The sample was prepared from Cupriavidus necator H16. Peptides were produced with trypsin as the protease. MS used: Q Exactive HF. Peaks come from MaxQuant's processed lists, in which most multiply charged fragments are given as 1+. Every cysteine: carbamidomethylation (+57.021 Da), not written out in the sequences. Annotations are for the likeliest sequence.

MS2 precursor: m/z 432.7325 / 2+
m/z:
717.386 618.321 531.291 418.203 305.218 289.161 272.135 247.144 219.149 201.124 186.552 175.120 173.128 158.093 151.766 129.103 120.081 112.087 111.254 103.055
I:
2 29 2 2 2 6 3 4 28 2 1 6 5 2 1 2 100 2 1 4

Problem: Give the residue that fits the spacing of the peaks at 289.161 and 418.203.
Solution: Here the gap is 129.042, a match for glutamate (E) with its residue mass of 129.043.

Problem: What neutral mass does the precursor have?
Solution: Result 863.450 Da; calc: (m/z − 1.00728) × 2.

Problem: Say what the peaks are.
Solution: 175.120 is y1 +R, 289.161 is y2 +N, 418.203 is y3 +E, 531.291 is y4 +L, 618.321 is y5 +S, 717.386 is y6 +V, 247.144 is b2 +FV, 158.093 is y1-NH3, 272.135 is y2-NH3, 219.149 is a2, 173.128 is internal SL-CO, 201.124 is internal SL, 112.087 is immonium R-NH3, 120.081 is immonium F

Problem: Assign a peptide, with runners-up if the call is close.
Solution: FVSLENR - 99%

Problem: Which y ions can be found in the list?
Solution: y1, y2, y3, y4, y5 and y6.

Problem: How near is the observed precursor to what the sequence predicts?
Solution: Error +0.4 ppm vs. calculated m/z 432.7323.

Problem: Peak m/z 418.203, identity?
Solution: m/z 418.203 corresponds to y3, i.e. the last 3 residues (ENR), charge 1+.

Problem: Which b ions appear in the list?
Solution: b2.